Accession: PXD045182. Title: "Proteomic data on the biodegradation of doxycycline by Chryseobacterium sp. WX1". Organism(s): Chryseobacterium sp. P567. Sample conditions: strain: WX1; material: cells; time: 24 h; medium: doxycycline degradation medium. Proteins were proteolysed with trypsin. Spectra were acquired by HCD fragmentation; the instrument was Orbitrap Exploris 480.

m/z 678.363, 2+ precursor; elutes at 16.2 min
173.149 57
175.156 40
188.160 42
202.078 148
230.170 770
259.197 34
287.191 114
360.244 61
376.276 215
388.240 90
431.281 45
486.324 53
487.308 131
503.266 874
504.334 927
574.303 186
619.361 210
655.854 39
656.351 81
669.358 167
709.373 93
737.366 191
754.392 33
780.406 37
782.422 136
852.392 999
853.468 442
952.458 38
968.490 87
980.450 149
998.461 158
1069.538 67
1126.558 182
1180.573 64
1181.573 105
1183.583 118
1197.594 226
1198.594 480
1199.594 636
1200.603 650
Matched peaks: [(376.276, "y1+ +K[TMT6plex]"), (504.334, "y2+ +Q"), (619.361, "y3+ +N[Deamidated]"), (782.422, "y4+ +Y"), (853.468, "y5+ +A"), (968.490, "y6+ +D"), (1069.538, "y7+ +T"), (287.191, "b1+ +[TMT6plex]-G"), (388.240, "b2+ +T"), (503.266, "b3+ +D"), (574.303, "b4+ +A"), (737.366, "b5+ +Y"), (852.392, "b6+ +N[Deamidated]"), (980.450, "b7+ +Q"), (486.324, "y2-H2O+"), (487.308, "y2-NH3+"), (259.197, "a1+"), (360.244, "a2+"), (709.373, "a5+"), (952.458, "a7+"), (669.358, "precursor-H2O++"), (230.170, "intact tag")]
First choice: [TMT6plex]-GTDAYN[Deamidated]QK[TMT6plex] 99%
PTMs: a TMT 6/10/11-plex tag on the N-terminus, deamidation on N6 and a TMT 6/10/11-plex tag on K8 | Molecular formula: C53[13C]8H96N12[15N]2O20 | Monoisotopic mass: 1354.7134 Da | Matched intensity: 66% | Bond coverage: 7 of 7 | Neutral mass: 1354.711 Da